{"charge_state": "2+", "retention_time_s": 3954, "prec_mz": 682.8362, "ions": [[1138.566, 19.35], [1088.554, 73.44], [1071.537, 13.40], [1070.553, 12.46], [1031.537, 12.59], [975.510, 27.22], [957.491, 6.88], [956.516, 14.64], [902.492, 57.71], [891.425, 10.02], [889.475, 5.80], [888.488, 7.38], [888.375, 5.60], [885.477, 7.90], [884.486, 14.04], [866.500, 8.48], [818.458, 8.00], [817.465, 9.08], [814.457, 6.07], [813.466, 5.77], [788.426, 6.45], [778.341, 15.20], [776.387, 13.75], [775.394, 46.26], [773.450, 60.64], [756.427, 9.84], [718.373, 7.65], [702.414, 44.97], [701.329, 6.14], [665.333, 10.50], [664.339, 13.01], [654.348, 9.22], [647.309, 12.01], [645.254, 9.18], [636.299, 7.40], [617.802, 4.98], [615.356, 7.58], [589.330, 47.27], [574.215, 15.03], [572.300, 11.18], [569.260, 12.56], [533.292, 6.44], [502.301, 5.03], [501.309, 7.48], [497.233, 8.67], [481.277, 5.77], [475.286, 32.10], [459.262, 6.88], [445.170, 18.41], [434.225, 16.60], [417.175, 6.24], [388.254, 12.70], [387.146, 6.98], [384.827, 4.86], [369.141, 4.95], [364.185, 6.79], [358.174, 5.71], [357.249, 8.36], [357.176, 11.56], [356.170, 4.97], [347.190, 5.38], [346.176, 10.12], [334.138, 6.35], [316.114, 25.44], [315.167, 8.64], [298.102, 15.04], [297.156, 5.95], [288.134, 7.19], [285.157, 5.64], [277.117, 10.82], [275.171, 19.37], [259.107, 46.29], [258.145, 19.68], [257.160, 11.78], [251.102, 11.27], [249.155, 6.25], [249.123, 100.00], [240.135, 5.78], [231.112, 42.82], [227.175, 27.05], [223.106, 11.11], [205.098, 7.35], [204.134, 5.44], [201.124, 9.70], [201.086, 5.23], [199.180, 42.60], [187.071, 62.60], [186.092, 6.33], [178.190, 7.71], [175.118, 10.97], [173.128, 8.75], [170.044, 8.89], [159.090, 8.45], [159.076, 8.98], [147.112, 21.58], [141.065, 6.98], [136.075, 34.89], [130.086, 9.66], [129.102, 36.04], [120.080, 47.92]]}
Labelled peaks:
  120.080 F immonium
  129.102 y1-H2O
  130.086 y1-NH3
  147.112 y1
  159.076 int. GE-CO
  173.128 int. SL-CO
  187.071 int. GE
  201.086 int. EA
  201.124 int. SL
  205.098 int. FG
  249.123 a2
  257.160 y2-H2O
  258.145 y2-NH3
  259.107 b2-H2O
  275.171 y2
  277.117 b2
  297.156 int. LNS-H2O
  298.102 int. GEE-H2O
  315.167 int. LNS
  316.114 int. GEE
  334.138 b3
  388.254 y3
  445.170 b4-H2O
  475.286 y4
  572.300 y5-NH3
  574.215 b5-H2O
  589.330 y5
  645.254 b6-H2O
  702.414 y6
  756.427 y7-NH3
  773.450 y7
  884.486 y8-H2O
  885.477 y8-NH3
  902.492 y8
  1031.537 y9
  1070.553 y10-H2O
  1071.537 y10-NH3
  1088.554 y10
Best candidate: EFGEEALNSLQK
P(correct): 0.99
Modified residues: none | Calculated mass: 1363.6620 Da | Explained intensity: 58% | Backbone bonds with an ion: 10 of 11 | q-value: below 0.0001 | Protein match: ADP-ribose pyrophosphatase, mitochondrial (NUDT9, Q9BW91)
Probably co-isolated: LLYSIGANVSAEK (2+), giving b2 227.175, y3 347.190, y4 434.225, y5 533.292, y7 718.373, y8 775.394, y10 975.510, y11 1138.566

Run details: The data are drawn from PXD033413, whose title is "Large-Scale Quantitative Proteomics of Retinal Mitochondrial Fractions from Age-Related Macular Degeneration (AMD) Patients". The sample was sourced from Homo sapiens. The sample was digested using trypsin. Note that the instrument was Orbitrap Fusion Lumos.